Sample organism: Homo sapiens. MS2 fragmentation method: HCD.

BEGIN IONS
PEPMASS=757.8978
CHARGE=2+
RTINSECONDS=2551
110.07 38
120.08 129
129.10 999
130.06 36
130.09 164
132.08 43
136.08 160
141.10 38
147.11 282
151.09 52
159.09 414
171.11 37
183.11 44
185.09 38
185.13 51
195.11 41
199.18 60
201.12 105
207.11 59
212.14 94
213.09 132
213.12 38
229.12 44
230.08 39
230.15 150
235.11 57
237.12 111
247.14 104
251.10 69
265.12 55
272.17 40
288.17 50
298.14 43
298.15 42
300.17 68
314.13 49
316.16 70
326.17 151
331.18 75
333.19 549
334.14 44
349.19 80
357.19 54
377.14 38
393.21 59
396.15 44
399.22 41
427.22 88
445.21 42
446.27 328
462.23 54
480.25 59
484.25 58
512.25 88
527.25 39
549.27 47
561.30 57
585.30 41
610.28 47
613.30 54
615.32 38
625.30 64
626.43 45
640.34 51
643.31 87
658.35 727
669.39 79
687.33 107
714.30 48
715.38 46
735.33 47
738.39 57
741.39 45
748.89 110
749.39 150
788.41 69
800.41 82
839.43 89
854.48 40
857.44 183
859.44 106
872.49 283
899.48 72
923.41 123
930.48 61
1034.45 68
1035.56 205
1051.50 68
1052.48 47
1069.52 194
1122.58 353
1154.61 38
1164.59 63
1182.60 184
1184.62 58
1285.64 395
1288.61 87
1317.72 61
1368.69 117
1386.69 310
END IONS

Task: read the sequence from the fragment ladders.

The 2+ precursor at m/z 757.8978 corresponds to a neutral mass of 1513.781 Da.

The y-ion series, read from the C-terminus, with a start of 19.018 (water plus a proton):
y1 147.11: +128.09 = K
y2 333.19: +186.08 = W
y3 446.27: +113.08 = L/I
y4 561.30: +115.03 = D
y5 658.35: +97.05 = P
y7 872.49: +214.14 = a gap that fits L/I + T (order open)
y9 1122.58: +250.09 = a gap that fits S + Y (order open)
y10 1285.64: +163.06 = Y
y11 1386.69: +101.05 = T
From: last y ion; to: whole peptide (MH+); difference: 128.10 = K

b ladder (N-terminus first), start = proton (1.007):
b2 230.15: +229.14 = a gap that fits K + T (order open)
b3 393.21: +163.06 = Y
b4 480.25: +87.04 = S
b5 643.31: +163.06 = Y
b7 857.44: +214.13 = a gap that fits L/I + T (order open)
b9 1069.52: +212.08 = a gap that fits D + P (order open)
b10 1182.60: +113.08 = L/I
b11 1368.69: +186.09 = W
Interval from the last b ion to the full peptide (MH+ less H2O): 128.09 = K

Reading, N- to C-terminus: KTYSY(214.13 Da)PDLWK (unresolved stretches are given as masses). Read L as L or I.

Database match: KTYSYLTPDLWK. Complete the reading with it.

LT accounts for the 214.13 gap (calc. 214.132).
Calculated mass 1513.782 Da; observed 1513.781 Da.

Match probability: 99%
Fragment matches:
129.10  y1-H2O
658.35  y5
333.19  y2
159.09  imm(W)
1285.64  y10
1122.58  y9
446.27  y3
1386.69  y11
872.49  y7
147.11  y1
1069.52  b9
1182.60  b10
857.44  b7
130.09  y1-NH3
136.08  imm(Y)
326.17  PDL internal
749.39  p-H2O^2 isotope
230.15  b2
213.09  PD internal
1368.69  b11
237.12  TY-CO internal
748.89  p-H2O^2
201.12  DL-CO internal
212.14  b2-H2O
839.43  b7-H2O
427.22  LTPD internal
512.25  PDLW internal
643.31  b5
316.16  y2-NH3
251.10  YS internal
300.17  LW internal
625.30  b5-H2O
1164.59  b10-H2O
480.25  b4
393.21  b3
738.39  b6-H2O
561.30  y4
265.12  TY internal
462.23  b4-H2O
640.34  y5-H2O
314.13  TPD internal
741.39  y6-H2O
229.12  DL internal
272.17  LW-CO internal
854.48  y7-H2O
527.25  YSYL internal
185.09  PD-CO internal
213.12  b2-NH3
615.32  a5
1154.61  a10